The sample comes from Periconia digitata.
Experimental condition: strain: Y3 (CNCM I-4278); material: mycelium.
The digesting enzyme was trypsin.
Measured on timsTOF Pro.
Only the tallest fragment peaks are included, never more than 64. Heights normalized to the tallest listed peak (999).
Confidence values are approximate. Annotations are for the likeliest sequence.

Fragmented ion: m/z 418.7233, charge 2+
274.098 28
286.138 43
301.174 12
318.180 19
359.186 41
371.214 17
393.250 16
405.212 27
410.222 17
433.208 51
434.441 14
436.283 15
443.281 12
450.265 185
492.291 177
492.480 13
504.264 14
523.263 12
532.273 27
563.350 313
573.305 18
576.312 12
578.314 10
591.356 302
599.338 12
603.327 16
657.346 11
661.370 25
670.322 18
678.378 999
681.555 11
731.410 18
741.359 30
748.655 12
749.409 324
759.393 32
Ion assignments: y_3 +FVK at 393.25 | y_4 +G at 450.27 | y_5 +I at 563.35 | y_6 +D at 678.38 | y_7 +A at 749.41 | b_3 +SAD at 274.10 | y_7-H2O at 731.41 | prec-NH3(2+) at 410.22 | int. DIG at 286.14 | int. IGF at 318.18
Proposed peptide: SADIGFVK
Chance of being right: 99%
Mods: none
Monoisotopic mass: 835.4440 Da
Error: -14.2 ppm
Share of listed intensity explained: 68%
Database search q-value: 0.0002
From protein: Ribosomal protein S14 (PDIGIT_LOCUS14378, A0A9W4USC1)
Precursor neutral mass: 835.432 Da
Residues whose order the peaks leave open: F6-K8